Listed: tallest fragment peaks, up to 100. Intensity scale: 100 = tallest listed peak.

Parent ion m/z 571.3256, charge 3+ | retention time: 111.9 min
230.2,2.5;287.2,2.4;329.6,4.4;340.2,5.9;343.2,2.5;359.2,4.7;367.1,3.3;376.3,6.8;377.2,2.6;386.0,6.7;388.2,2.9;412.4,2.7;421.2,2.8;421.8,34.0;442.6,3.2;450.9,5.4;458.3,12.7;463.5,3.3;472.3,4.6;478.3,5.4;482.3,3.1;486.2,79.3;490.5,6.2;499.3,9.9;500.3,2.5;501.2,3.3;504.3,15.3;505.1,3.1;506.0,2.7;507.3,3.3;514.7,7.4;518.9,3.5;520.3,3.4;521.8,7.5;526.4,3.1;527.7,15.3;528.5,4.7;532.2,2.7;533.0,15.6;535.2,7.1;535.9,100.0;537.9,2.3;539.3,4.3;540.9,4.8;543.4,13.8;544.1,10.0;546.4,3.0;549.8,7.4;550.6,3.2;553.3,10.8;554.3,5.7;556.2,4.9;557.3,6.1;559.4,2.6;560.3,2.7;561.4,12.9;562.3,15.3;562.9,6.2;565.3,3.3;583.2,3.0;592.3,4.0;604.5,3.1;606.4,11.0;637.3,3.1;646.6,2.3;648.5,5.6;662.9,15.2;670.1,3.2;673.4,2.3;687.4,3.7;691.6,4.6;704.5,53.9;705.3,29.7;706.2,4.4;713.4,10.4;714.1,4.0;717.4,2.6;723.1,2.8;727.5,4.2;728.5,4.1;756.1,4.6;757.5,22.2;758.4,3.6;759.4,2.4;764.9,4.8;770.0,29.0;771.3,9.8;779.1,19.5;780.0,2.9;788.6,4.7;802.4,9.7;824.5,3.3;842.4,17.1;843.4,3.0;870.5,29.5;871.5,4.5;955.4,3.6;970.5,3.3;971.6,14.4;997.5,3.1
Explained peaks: y(2) +MH 287.2; y(3) +T 388.2; y(4) +I 501.2; y(7) +HGF 842.4; y(7)++ 421.8; y(8) +L 955.4; y(9)++ +V 527.7; b(3) +(+229.16)-FAL 561.4; b(5) +PV 757.5; b(6) +L 870.5; b(7)++ +H 504.3; b(8)++ +G 533.0; b(9)++ +F 606.4; b(10)++ +I 662.9; b(11)++ +T 713.4; b(12)++ +M 779.1; b(3)-H2O 543.4; b(11)-H2O++ 704.5; b(12)-H2O++ 770.0; b(5) isotope 758.4; y(7) isotope 843.4; b(6) isotope 871.5
Peptide candidates: {"(+229.16)-FALPVLHGFITMH": "secure, 99%"}
Chemical formula: C80[13C]4H127N18[15N]O17S; Theoretical neutral mass: 1710.9483 Da; Share of listed intensity explained: 37%; Bonds covered: 10 of 12; Organism: Mus musculus; Precursor neutral mass: 1710.955 Da; Cleavage: one end was not made by the enzyme

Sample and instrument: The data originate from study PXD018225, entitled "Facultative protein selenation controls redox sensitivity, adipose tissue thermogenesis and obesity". Sample origin: Mus musculus. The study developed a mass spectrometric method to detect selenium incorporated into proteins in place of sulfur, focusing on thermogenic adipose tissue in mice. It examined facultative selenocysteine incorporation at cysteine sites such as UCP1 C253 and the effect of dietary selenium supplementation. The peptides come from proteins digested with trypsin. MS2 spectra: CID, acquired on LTQ Orbitrap Velos. Fragment tolerance: 0.5 m/z.